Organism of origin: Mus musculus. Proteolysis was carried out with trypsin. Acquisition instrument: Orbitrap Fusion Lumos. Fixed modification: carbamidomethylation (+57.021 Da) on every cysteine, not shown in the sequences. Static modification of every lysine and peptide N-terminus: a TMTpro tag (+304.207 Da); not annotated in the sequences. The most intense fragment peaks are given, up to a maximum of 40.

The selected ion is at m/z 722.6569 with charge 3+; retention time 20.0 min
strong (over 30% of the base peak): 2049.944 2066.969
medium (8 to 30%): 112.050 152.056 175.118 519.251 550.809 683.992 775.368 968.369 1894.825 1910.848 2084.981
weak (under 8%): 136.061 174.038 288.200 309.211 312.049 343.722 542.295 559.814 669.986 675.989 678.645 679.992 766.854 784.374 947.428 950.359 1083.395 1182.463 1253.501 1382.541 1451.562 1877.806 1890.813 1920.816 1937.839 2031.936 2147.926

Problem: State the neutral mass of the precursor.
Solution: 2164.949 Da, found by subtracting 1.00728 from the m/z and multiplying the difference by 3.

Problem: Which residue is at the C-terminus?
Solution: It is arginine (R).

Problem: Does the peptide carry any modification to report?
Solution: Yes, phosphorylation on S3.

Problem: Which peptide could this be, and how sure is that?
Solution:
1. RRS[Phospho]EAVDSCSDSQER (99%)

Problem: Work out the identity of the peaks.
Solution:
| m/z | ion |
|---|---|
| 175.118 | y1 |
| 519.251 | y4 |
| 968.369 | y8 |
| 1083.395 | y9 |
| 1182.463 | y10 |
| 1253.501 | y11 |
| 1382.541 | y12 |
| 309.211 | b2(2+) |
| 950.359 | y8-H2O |
| 1451.562 | y13-H3PO4 |
| 343.722 | b3-H3PO4(2+) |
| 550.809 | b7-H3PO4(2+) |
| 775.368 | b11-H3PO4(2+) |
| 947.428 | b14-H3PO4(2+) |

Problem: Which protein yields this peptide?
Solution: Telomere-associated protein RIF1 (Rif1, Q6PR54), residues 1405 to 1419.

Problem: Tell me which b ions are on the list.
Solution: b2.